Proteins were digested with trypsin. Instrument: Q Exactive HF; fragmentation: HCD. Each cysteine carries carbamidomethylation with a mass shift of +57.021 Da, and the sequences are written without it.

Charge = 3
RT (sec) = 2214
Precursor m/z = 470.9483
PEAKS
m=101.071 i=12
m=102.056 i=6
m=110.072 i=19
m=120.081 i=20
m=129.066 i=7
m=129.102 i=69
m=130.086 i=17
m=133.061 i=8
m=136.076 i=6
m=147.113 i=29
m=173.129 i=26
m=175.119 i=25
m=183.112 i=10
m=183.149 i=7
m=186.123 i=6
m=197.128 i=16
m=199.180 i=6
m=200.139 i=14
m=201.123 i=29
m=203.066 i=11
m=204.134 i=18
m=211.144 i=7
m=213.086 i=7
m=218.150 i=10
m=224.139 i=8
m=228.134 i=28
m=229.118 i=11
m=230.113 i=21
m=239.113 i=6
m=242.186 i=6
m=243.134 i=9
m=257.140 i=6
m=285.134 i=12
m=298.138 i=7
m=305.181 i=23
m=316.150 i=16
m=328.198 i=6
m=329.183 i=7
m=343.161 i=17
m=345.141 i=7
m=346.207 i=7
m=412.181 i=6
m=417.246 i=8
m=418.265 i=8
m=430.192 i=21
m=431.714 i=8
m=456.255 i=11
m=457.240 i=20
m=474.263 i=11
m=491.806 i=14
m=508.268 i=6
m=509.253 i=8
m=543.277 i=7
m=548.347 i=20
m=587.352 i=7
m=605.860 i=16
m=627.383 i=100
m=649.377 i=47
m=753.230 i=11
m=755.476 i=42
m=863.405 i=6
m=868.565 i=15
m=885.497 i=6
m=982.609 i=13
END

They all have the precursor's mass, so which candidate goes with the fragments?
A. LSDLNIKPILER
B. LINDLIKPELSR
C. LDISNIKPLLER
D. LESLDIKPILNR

Option: A; peptide: LSDLNIKPILER. The counts of b and y ions that match are 13 for A, 2 for B, 10 for C and 3 for D.

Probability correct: 0.99
Marked peaks: [(627.383, "y5"), (649.377, "y11 2+"), (755.476, "y6"), (201.123, "b2"), (173.129, "a2"), (175.119, "y1"), (430.192, "SDLN internal"), (548.347, "y9 2+"), (343.161, "DLN internal"), (316.150, "b3"), (605.860, "y10 2+"), (868.565, "y7"), (491.806, "y8 2+"), (982.609, "y8"), (183.112, "b2-H2O"), (417.246, "y3"), (543.277, "b5"), (298.138, "b3-H2O"), (102.056, "immonium E")]